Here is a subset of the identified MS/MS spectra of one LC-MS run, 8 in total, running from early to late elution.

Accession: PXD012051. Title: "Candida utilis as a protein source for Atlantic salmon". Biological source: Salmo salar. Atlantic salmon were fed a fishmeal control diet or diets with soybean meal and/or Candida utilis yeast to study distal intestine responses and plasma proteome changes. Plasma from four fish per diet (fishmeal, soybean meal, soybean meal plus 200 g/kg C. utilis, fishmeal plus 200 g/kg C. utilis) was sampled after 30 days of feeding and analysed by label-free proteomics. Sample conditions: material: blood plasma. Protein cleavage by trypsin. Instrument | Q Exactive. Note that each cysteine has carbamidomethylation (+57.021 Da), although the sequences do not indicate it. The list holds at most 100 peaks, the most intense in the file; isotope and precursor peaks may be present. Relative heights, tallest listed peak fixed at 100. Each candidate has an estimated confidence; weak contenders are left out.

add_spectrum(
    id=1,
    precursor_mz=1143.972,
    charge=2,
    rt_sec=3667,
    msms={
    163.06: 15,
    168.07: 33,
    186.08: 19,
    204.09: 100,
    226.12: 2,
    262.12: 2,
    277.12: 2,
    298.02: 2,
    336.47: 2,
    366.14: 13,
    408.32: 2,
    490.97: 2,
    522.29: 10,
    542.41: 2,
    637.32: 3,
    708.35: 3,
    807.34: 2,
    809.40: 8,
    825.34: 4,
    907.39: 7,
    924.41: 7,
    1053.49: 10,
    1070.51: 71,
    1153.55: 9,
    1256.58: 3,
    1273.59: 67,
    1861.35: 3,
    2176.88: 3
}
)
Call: N[Glycan:HexNAc2Hex5]FTADFEVK (highly likely)
Assignments: HexNAc-2H2O oxonium 168.07, HexNAc-H2O oxonium 186.08, HexNAc oxonium 204.09, b2 262.12, internal-FE 277.12, HexHexNAc oxonium 366.14, y4 522.29, y5 637.32, y6 708.35, y7 809.40, b7 825.34, b8-NH3 907.39, b8 924.41, Y0 1070.51, Y1 1273.59

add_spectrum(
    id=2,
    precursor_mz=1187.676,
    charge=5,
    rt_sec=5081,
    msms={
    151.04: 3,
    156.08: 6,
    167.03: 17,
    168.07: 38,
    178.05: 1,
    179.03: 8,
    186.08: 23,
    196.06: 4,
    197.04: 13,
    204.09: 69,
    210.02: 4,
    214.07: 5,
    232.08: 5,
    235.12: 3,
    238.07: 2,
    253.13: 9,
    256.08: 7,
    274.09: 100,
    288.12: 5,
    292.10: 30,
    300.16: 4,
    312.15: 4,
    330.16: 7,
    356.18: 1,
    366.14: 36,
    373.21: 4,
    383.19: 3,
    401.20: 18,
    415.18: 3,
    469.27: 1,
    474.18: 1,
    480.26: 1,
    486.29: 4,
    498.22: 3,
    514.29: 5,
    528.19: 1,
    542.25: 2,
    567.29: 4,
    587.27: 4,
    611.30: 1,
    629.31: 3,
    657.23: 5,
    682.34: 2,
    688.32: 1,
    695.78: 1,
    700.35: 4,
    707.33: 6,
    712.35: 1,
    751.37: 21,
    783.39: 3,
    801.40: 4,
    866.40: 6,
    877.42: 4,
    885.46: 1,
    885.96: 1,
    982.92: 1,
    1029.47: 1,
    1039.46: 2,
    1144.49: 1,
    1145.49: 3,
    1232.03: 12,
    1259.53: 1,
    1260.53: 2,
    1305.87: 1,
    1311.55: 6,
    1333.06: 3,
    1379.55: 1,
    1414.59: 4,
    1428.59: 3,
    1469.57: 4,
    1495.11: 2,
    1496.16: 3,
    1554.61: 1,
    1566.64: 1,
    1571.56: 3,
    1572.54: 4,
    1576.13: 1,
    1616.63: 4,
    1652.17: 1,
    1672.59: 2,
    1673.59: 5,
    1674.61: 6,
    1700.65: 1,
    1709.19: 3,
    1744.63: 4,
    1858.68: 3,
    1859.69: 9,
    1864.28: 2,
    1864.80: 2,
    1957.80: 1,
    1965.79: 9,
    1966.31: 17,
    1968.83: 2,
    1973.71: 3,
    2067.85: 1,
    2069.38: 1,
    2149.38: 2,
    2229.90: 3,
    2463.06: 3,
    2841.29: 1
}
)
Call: LTDAIDATCDDYDPSSINPHIAHCCN[Glycan:HexNAc4Hex5NeuAc2]QSYSMR with an M+2 precursor (highly likely)
Assignments: HexNAc-2H2O oxonium 168.07, HexNAc-H2O oxonium 186.08, HexNAc oxonium 204.09, internal-PH 235.12, NeuAc-H2O oxonium 274.09, internal-TDA 288.12, NeuAc oxonium 292.10, internal-DAI 300.16, b3-H2O 312.15, b3 330.16, HexHexNAc oxonium 366.14, a4 373.21, b4-H2O 383.19, b4 401.20, internal-DAID 415.18, a5 486.29, b5 514.29, Hex2HexNAc oxonium 528.19, b6-H2O 611.30, b6 629.31, HexHexNAcNeuAc oxonium 657.23, b7-H2O 682.34, b7 700.35, b8-H2O 783.39, b8 801.40, y21-NH3²⁺ 1260.53, b24-H2O²⁺ 1333.06, b13 1469.57, b14 1566.64, Y0²⁺ 1864.28, Y0²⁺ iso1 1864.80, Y1²⁺ 1965.79

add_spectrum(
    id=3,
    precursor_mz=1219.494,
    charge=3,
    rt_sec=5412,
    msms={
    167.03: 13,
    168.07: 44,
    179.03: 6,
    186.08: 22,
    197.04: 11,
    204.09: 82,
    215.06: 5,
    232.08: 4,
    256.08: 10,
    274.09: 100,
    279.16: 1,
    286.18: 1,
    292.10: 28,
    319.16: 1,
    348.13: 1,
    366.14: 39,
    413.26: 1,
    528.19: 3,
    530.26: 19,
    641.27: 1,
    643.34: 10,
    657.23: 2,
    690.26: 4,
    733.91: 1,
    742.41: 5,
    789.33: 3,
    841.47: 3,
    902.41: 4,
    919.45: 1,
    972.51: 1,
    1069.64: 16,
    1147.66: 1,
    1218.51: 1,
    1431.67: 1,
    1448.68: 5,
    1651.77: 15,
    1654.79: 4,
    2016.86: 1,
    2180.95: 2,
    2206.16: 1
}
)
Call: GNSSMMVVLPNDGK with an N-glycan of about 2206 Da, composition not settled, taking the precursor as the M+2 isotope peak (highly likely)
Assignments: HexNAc-2H2O oxonium 168.07, HexNAc-H2O oxonium 186.08, HexNAc oxonium 204.09, NeuAc-H2O oxonium 274.09, NeuAc oxonium 292.10, y3 319.16, HexHexNAc oxonium 366.14, Hex2HexNAc oxonium 528.19, y5 530.26, y6 643.34, HexHexNAcNeuAc oxonium 657.23, b7-NH3 690.26, y7 742.41, b8-NH3 789.33, y8 841.47, b9-NH3 902.41, b9 919.45, y9 972.51, Y0 1448.68, Y1 1651.77

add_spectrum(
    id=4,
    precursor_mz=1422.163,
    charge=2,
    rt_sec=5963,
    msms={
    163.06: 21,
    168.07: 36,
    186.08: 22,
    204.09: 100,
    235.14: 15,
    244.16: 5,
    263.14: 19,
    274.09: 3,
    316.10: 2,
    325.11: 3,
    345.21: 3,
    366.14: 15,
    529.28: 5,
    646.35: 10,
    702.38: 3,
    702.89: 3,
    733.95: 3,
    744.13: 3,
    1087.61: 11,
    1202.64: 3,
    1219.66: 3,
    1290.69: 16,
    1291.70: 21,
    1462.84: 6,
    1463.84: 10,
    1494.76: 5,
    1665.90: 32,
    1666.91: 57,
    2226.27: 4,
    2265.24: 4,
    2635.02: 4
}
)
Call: YVLPAFN[Glycan:HexNAc2Hex6]VTLTPK with an M+2 precursor (highly likely)
Assignments: HexNAc-2H2O oxonium 168.07, HexNAc-H2O oxonium 186.08, HexNAc oxonium 204.09, a2 235.14, y2 244.16, b2 263.14, y3 345.21, HexHexNAc oxonium 366.14, internal-PAFNV 529.28, y10 1087.61, b11-NH3 1202.64, b11 1219.66, Y0 1462.84, Y0 iso1 1463.84, Y1 1665.90, Y1 iso1 1666.91

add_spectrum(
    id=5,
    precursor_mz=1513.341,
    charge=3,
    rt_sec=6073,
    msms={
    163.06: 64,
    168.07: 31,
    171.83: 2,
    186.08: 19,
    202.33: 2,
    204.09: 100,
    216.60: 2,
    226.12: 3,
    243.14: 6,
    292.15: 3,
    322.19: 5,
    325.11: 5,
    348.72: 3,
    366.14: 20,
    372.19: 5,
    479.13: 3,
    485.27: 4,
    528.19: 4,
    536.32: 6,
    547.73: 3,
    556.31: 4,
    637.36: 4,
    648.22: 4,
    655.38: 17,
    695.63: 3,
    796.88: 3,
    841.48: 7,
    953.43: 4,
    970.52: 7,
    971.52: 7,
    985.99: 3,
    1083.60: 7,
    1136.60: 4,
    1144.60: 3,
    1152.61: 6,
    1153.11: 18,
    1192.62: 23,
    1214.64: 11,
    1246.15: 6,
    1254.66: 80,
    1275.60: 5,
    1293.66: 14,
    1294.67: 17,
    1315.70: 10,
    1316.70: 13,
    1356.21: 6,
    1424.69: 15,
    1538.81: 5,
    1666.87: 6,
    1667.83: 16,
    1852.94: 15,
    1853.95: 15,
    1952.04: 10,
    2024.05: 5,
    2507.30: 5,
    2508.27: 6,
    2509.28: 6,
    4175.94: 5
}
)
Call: NKEIAVSVEIMTPENITIFR, glycosylated (about 2232 Da of glycan, composition uncertain), taking the precursor as the M+2 isotope peak (highly likely)
Assignments: HexNAc-2H2O oxonium 168.07, HexNAc-H2O oxonium 186.08, HexNAc oxonium 204.09, b2-NH3 226.12, b2 243.14, y2 322.19, HexHexNAc oxonium 366.14, b3 372.19, b4 485.27, Hex2HexNAc oxonium 528.19, y4 536.32, b5 556.31, b6-H2O 637.36, b6 655.38, b8 841.48, b9 970.52, y8-H2O 971.52, b10 1083.60, Y0²⁺ 1152.61, b11 1214.64, b12 1315.70, y11-H2O 1316.70, b17-NH3 1852.94, b17-NH3 iso1 1853.95, Y1 2507.30

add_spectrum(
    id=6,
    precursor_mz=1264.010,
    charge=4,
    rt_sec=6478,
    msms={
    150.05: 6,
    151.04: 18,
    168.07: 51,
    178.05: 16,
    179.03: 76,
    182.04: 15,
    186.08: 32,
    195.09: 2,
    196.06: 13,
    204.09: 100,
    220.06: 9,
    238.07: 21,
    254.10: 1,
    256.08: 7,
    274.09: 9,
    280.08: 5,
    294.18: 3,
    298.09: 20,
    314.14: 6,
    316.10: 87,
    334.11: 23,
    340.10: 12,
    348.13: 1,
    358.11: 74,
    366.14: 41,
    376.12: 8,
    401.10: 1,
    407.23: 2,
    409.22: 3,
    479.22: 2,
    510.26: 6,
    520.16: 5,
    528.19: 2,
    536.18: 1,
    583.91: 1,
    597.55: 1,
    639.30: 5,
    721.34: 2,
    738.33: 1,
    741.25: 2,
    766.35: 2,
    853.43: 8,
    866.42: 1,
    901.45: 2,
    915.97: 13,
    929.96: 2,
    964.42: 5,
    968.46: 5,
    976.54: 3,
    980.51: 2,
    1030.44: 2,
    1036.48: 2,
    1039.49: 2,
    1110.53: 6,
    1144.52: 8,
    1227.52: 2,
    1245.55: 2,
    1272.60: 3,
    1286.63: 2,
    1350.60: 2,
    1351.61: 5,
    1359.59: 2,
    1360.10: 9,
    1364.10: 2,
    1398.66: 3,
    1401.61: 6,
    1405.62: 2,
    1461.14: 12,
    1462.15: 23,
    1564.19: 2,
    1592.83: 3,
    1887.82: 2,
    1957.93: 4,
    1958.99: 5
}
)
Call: GHHFLEQDAGNDTWAADTIESEFK plus an N-glycan near 2335 Da; its composition is open (highly likely)
Assignments: HexNAc-2H2O oxonium 168.07, HexNAc-H2O oxonium 186.08, b2 195.09, HexNAc oxonium 204.09, y2 294.18, b3-H2O 314.14, HexHexNAc oxonium 366.14, b4 479.22, y4 510.26, Hex2HexNAc oxonium 528.19, y5 639.30, b6 721.34, y7 853.43, b8 964.42, y8 968.46, y9 1039.49, y10 1110.53, Y0²⁺ 1359.59, Y1²⁺ 1461.14

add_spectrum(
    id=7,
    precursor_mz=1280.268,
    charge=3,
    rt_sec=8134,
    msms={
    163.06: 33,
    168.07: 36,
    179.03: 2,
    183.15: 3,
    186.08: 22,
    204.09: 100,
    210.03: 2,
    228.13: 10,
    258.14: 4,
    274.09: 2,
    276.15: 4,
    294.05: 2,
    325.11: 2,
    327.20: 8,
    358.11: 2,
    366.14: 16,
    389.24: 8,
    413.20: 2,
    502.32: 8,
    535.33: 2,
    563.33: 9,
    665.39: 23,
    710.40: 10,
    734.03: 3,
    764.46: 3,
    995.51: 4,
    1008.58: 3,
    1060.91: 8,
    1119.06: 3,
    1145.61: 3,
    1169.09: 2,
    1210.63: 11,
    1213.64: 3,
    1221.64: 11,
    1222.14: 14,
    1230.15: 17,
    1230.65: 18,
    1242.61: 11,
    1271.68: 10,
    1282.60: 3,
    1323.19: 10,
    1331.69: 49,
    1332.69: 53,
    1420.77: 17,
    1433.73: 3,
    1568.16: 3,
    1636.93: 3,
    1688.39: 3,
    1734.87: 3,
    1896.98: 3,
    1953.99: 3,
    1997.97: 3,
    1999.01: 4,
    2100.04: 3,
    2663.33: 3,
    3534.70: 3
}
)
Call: INVVHFN[Glycan:HexNAc2Hex6]NTPISDMLVYLLEK with an M+1 precursor (highly likely)
Assignments: HexNAc-2H2O oxonium 168.07, HexNAc-H2O oxonium 186.08, HexNAc oxonium 204.09, b2 228.13, y2-H2O 258.14, y2 276.15, b3 327.20, HexHexNAc oxonium 366.14, y3 389.24, internal-PISD 413.20, y4 502.32, a5 535.33, b5 563.33, y5 665.39, b6 710.40, y6 764.46, y8 1008.58, y10 1210.63, Y0²⁺ 1230.15, Y0²⁺ iso1 1230.65, Y1²⁺ 1331.69, y12 1420.77, b13-H2O 1433.73, y16 1896.98

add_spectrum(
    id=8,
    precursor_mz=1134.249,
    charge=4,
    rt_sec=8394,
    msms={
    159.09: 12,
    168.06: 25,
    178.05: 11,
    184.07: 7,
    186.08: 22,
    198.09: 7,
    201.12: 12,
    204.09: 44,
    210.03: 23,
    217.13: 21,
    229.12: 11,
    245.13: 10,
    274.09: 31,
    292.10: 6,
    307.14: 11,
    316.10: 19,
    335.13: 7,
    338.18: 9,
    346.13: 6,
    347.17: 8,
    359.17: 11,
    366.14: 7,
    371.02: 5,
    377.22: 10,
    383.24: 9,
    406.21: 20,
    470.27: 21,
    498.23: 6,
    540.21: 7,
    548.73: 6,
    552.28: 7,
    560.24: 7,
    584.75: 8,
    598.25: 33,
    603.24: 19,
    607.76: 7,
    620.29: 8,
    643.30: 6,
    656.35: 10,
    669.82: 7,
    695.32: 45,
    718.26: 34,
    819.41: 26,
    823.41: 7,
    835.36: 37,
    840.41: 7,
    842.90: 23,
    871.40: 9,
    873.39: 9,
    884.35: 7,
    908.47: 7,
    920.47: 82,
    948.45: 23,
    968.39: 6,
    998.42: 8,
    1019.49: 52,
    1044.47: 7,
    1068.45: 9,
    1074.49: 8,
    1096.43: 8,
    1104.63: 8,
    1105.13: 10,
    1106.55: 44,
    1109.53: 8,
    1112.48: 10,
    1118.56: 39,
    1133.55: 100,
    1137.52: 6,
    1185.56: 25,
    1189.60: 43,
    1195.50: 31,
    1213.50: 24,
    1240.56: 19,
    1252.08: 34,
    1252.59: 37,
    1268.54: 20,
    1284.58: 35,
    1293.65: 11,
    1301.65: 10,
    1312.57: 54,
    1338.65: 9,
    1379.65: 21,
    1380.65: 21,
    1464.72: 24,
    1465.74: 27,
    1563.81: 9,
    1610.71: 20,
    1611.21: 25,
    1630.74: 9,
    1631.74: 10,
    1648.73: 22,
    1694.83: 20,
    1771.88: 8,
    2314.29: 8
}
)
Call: KVGGGYGSTQSTIMVFQAVAEYWSHVK, carrying O-linked sugar of composition HexNAc2Hex2NeuAc3 (+1603.551 Da) at an undetermined site (highly likely)
Assignments: imm. W 159.09, HexNAc-2H2O oxonium 168.06, HexNAc-H2O oxonium 186.08, HexNAc oxonium 204.09, NeuAc-H2O oxonium 274.09, NeuAc oxonium 292.10, internal-GGGY 335.13, internal-FQA 347.17, HexHexNAc oxonium 366.14, y3 383.24, y4 470.27, y5 656.35, y6 819.41, y7 948.45, y8 1019.49, y9 1118.56, y10 1189.60, y12 1464.72, Y0²⁺ 1465.74, y13 1563.81, y14 1694.83